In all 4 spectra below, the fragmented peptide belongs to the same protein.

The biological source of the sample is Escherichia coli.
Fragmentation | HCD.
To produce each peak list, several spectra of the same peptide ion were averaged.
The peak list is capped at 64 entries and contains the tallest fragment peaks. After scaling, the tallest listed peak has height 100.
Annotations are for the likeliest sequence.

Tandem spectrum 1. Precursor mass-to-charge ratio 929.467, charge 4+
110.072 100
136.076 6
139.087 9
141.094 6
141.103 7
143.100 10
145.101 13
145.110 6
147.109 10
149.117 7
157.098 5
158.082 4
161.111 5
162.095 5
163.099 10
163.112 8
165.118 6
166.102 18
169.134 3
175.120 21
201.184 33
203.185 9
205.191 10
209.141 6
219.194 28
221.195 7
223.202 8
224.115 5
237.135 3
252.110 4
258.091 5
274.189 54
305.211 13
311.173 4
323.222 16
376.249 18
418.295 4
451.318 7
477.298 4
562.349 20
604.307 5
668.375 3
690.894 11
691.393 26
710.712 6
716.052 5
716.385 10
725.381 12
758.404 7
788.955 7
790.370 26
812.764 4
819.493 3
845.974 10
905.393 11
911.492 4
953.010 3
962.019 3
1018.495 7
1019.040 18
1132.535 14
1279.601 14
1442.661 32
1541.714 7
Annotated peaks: imm. H at 110.072; imm. Y at 136.076; y1+ at 175.120; int. HV-CO at 209.141; int. NH-CO at 224.115; int. HV at 237.135; int. NH at 252.110; int. PC[Carbamidomethyl] at 258.091; y2+ at 274.189; whole tag at 305.211; int. PVN at 311.173; b1+ at 376.249; b2+ at 477.298; b5++ at 562.349; y5+ at 604.307; b7++ at 690.894; b4+ at 691.393; b14+++ at 725.381; b15+++ at 758.404; b9++ at 788.955; y7+ at 790.370; b16+++ at 812.764; b10++ at 845.974; y8+ at 905.393; b11++ at 911.492; b12-H2O++ at 953.010; b12++ at 962.019; y9+ at 1018.495; b13++ at 1019.040; y10+ at 1132.535; y11+ at 1279.601; y12+ at 1442.661; y13+ at 1541.714
Putative peptide: [iTRAQ8plex]-ATVDK[iTRAQ8plex]PC[Carbamidomethyl]PVNMTNHVYFNLDGEQSDVR
How sure: 99%

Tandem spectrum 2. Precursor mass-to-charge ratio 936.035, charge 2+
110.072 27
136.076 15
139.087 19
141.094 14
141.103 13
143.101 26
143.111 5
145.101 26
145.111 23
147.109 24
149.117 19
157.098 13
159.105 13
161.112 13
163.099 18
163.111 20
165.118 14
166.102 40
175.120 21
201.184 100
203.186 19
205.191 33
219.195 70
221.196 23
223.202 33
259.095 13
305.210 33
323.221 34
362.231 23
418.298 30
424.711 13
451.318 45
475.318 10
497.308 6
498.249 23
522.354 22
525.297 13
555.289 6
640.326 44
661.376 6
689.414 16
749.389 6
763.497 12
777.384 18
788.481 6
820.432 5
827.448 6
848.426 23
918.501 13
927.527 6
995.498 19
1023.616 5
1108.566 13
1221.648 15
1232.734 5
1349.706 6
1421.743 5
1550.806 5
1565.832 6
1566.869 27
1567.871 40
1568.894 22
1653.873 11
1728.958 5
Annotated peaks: imm. H at 110.072; imm. Y at 136.076; whole tag at 305.210; b1+ at 362.231; b5++ at 424.711; y1+ at 451.318; a2+ at 497.308; b6++ at 498.249; y2+ at 522.354; b2+ at 525.297; b3+ at 640.326; a4+ at 749.389; y4+ at 763.497; b4+ at 777.384; a5+ at 820.432; b5+ at 848.426; precursor-NH3++ at 927.527; b6+ at 995.498; b7+ at 1108.566; b8+ at 1221.648; b9+ at 1349.706
Putative peptide: [iTRAQ8plex]-GYDHAFLLQAK[iTRAQ8plex]
How sure: 99%

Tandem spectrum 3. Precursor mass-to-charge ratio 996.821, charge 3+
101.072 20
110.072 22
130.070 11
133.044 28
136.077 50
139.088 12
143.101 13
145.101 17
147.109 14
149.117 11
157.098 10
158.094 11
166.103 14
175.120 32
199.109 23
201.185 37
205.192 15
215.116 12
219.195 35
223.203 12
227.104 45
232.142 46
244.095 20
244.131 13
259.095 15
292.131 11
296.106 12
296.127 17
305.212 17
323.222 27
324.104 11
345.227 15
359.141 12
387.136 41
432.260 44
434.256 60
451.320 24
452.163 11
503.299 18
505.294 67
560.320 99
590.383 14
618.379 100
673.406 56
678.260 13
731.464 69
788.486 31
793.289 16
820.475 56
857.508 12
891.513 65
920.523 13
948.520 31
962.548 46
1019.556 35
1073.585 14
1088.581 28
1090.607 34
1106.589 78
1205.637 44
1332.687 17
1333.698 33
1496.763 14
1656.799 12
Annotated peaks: imm. Q at 101.072; imm. C(cam) at 133.044; imm. Y at 136.077; y1-NH3+ at 158.094; y1+ at 175.120; int. PE-CO at 199.109; y2-NH3+ at 215.116; int. PE at 227.104; y2+ at 232.142; int. QD at 244.095; int. YQ at 292.131; int. C[Carbamidomethyl]Y-CO at 296.106; whole tag at 305.212; int. C[Carbamidomethyl]Y at 324.104; y3+ at 345.227; int. PEC[Carbamidomethyl] at 387.136; y4+ at 432.260; b1+ at 434.256; int. C[Carbamidomethyl]YQ at 452.163; y5+ at 503.299; b2+ at 505.294; y6+ at 560.320; a3+ at 590.383; b3+ at 618.379; y7+ at 673.406; int. PEC[Carbamidomethyl]YQ at 678.260; b4+ at 731.464; b5+ at 788.486; int. PEC[Carbamidomethyl]YQD at 793.289; y8+ at 820.475; y9+ at 891.513; a6+ at 920.523; b6+ at 948.520; y10+ at 962.548; b7+ at 1019.556; y11-NH3+ at 1073.585; b8-H2O+ at 1088.581; y11+ at 1090.607; b8+ at 1106.589; y12+ at 1205.637; b10+ at 1332.687; y13+ at 1333.698; y14+ at 1496.763; y15+ at 1656.799
Putative peptide: [iTRAQ8plex]-EALLGC[Carbamidomethyl]ASPEC[Carbamidomethyl]YQDQAAFLGASIGR
How sure: 99%

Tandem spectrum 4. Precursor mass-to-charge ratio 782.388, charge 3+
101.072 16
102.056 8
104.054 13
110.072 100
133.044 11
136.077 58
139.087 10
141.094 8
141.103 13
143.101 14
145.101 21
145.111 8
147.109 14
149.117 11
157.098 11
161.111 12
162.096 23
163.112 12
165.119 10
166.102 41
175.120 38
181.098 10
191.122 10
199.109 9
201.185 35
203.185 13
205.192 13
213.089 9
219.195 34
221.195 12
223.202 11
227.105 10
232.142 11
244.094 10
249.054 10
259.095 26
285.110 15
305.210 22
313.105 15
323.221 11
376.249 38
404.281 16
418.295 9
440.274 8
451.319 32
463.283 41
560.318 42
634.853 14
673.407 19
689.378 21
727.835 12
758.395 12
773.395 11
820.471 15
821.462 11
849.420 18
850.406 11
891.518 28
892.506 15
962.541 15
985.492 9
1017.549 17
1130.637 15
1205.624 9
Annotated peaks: imm. Q at 101.072; imm. E at 102.056; imm. C(cam) at 133.044; imm. Y at 136.077; y1+ at 175.120; y2+ at 232.142; whole tag at 305.210; b1+ at 376.249; b2+ at 463.283; b3+ at 560.318; y7+ at 673.407; b4+ at 689.378; y8+ at 820.471; y8+ isotope at 821.462; b5+ at 849.420; y9+ at 891.518; y9+ isotope at 892.506; y10+ at 962.541; y18++ at 985.492; y12+ at 1205.624
Putative peptide: [iTRAQ8plex]-ASPEC[Carbamidomethyl]YQDQAAFLGASIGR
How sure: 99%

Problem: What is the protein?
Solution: Aldose 1-epimerase (galM, P0A9C3).

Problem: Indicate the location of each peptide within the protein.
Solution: EALLGCASPECYQDQAAFLGASIGR (51-75), ASPECYQDQAAFLGASIGR (57-75), ATVDKPCPVNMTNHVYFNLDGEQSDVR (162-188), GYDHAFLLQAK (243-253).

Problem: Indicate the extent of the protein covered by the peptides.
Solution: Together they cover 63 out of 346 residues (18%).